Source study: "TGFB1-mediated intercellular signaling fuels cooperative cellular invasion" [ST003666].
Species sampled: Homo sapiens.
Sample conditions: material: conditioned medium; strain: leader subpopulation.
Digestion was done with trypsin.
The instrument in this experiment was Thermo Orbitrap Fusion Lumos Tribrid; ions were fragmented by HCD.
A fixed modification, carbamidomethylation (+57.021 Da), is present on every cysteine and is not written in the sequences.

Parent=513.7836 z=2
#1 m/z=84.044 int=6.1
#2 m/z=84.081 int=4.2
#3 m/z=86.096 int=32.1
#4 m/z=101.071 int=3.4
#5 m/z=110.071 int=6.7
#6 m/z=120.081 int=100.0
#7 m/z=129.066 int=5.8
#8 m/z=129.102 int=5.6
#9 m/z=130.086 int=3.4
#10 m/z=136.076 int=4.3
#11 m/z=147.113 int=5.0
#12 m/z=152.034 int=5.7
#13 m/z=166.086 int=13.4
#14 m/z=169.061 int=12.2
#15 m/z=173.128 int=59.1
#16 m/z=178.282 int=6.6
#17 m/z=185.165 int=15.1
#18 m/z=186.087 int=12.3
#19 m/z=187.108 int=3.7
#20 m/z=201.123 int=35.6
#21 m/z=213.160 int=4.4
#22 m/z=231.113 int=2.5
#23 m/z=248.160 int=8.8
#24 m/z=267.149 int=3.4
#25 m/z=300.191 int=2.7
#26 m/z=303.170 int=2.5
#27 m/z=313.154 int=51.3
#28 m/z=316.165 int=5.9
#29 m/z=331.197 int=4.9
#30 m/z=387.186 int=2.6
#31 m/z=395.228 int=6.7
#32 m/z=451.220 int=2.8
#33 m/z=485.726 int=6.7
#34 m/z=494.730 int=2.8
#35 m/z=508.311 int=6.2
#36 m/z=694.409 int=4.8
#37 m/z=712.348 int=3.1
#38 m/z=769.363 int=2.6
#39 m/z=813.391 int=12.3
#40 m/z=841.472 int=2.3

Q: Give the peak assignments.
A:
ion	m/z
y1+	147.11
y2+	248.16
y3+	395.23
y4+	508.31
y6+	694.41
y7+	841.47
b2+	186.09
y1-H2O+	129.10
y1-NH3+	130.09
b2-NH3+	169.06
VL-CO internal	185.17
SV internal	187.11
VL internal	213.16
SVL internal	300.19
imm(Q-NH3)	84.04
imm(K-NH3)	84.08
imm(L/I)	86.10
imm(Q)	101.07
imm(F)	120.08

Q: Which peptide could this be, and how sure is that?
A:
1. GQFSVLFTK - 99%

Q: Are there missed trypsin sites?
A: No.

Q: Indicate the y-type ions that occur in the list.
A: y1, y2, y3, y4, y6 and y7.

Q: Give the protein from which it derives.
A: Alpha-2-HS-glycoprotein (AHSG, P12763, Bos taurus), residues 123 to 131.

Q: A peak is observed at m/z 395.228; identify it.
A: The signal at m/z 395.228 is annotated y3+: the last 3 residues (FTK), charge 1+.